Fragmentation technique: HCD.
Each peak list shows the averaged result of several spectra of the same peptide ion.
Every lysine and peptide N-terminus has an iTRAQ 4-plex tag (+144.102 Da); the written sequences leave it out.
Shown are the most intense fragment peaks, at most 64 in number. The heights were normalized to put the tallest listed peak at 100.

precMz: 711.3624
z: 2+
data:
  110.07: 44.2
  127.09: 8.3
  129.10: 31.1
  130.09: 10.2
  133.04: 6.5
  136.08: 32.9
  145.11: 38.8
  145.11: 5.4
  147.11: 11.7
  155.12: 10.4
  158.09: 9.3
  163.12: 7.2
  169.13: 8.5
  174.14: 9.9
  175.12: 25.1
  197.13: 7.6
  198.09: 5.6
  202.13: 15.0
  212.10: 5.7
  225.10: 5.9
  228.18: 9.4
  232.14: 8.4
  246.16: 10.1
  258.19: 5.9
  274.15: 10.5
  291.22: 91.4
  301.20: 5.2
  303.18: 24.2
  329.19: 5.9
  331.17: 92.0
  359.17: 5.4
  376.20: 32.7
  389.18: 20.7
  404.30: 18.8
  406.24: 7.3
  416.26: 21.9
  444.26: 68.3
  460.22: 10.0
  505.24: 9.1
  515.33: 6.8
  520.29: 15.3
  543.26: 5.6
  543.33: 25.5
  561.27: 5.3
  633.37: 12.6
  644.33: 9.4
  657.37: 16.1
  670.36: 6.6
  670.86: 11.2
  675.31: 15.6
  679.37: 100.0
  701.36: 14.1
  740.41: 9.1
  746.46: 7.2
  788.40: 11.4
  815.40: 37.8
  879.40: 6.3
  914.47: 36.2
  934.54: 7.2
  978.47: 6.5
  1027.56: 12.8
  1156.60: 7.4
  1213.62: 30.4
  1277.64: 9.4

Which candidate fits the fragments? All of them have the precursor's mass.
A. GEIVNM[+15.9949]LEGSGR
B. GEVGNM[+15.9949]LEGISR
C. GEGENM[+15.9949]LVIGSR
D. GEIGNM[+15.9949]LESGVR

A.

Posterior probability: 99%
Labelled peaks: 679.37 is p-CH4SO++, 331.17 is b2+, 444.26 is b3+, 145.11 is whole tag, 815.40 is y8-CH4SO+, 914.47 is y9-CH4SO+, 376.20 is y4+, 543.33 is b4+, 175.12 is y1+, 303.18 is a2+, 416.26 is a3+, 657.37 is b5+, 202.13 is b1+, 701.36 is y7-CH4SO+, 1027.56 is y10-CH4SO+, 174.14 is a1+, 158.09 is y1-NH3+, 740.41 is b6-CH4SO+, 505.24 is y5+, 232.14 is y2+, 1156.60 is y11-CH4SO+, 515.33 is a4+, 978.47 is y9+, 879.40 is y8+, 359.17 is y4-NH3+